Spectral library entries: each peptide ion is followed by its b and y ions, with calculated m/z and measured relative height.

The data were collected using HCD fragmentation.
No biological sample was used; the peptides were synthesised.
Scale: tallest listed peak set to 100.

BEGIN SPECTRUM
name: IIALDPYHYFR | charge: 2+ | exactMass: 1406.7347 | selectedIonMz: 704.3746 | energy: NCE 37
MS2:
175.119 <24> = y1+
227.175 <27> = b2+
298.213 <17> = b3+
322.187 <5> = y2+
441.716 <10> = y6++
485.251 <10> = y3+
622.310 <10> = y4+
882.426 <100> = y6+
997.453 <8> = y7+
1110.537 <5> = y8+
1181.574 <14> = y9+
END SPECTRUM

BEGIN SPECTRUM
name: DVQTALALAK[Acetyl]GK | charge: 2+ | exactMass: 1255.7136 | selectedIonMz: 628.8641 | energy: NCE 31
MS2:
147.113 <3> = y1+
204.134 <21> = y2+
215.103 <36> = b2+
343.161 <28> = b3+
371.745 <1> = y7++
374.240 <43> = y3+
444.209 <17> = b4+
445.277 <52> = y4+
515.246 <10> = b5+
521.816 <4> = y10++
558.361 <54> = y5+
628.330 <7> = b6+
629.398 <100> = y6+
699.367 <8> = b7+
742.482 <96> = y7+
812.451 <3> = b8+
813.519 <61> = y8+
883.488 <2> = b9+
914.567 <76> = y9+
1042.625 <18> = y10+
END SPECTRUM

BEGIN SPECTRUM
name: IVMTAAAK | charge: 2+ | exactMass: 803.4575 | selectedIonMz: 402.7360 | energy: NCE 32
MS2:
147.113 <12> = y1+
213.160 <29> = b2+
218.150 <27> = y2+
289.187 <26> = y3+
360.224 <21> = y4+
461.272 <31> = y5+
592.312 <100> = y6+
691.381 <34> = y7+
END SPECTRUM

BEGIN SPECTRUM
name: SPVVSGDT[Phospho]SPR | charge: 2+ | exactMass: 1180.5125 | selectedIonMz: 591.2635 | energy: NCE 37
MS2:
175.119 <39> = y1+
185.092 <100> = b2+
272.172 <34> = y2+
284.160 <91> = b3+
359.204 <27> = y3+
383.229 <11> = b4+
470.261 <17> = b5+
799.298 <27> = y7+
898.367 <19> = y8+
997.435 <9> = y9+
END SPECTRUM

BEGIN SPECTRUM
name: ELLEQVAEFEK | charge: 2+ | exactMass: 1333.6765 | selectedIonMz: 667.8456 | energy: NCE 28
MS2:
147.113 <11> = y1+
243.134 <100> = b2+
276.155 <9> = y2+
312.155 <1> = y5++
356.218 <12> = b3+
423.224 <27> = y3+
425.719 <4> = y7++
485.261 <7> = b4+
490.240 <4> = y8++
546.782 <15> = y9++
552.266 <24> = y4+
603.324 <3> = y10++
613.319 <4> = b5+
623.304 <73> = y5+
712.388 <4> = b6+
722.372 <57> = y6+
783.425 <2> = b7+
850.430 <67> = y7+
912.467 <2> = b8+
979.473 <82> = y8+
1092.557 <61> = y9+
1205.641 <2> = y10+
END SPECTRUM

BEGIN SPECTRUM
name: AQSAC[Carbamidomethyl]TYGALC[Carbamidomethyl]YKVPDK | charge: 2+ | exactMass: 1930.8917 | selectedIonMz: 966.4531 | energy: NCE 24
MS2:
359.193 <100> = y3+
866.905 <33> = y15++
1150.593 <17> = y10+
1573.714 <50> = b14+
1574.734 <50> = y13+
END SPECTRUM

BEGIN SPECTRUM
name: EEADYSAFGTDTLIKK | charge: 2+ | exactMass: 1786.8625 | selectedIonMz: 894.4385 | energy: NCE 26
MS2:
147.113 <17> = y1+
259.092 <31> = b2+
275.208 <33> = y2+
445.157 <20> = b4+
602.424 <32> = y5+
608.220 <16> = b5+
672.364 <45> = y12++
729.877 <15> = y13++
765.396 <49> = y14++
818.498 <14> = y7+
875.520 <100> = y8+
1022.588 <95> = y9+
1093.625 <73> = y10+
1180.657 <100> = y11+
1343.721 <30> = y12+
END SPECTRUM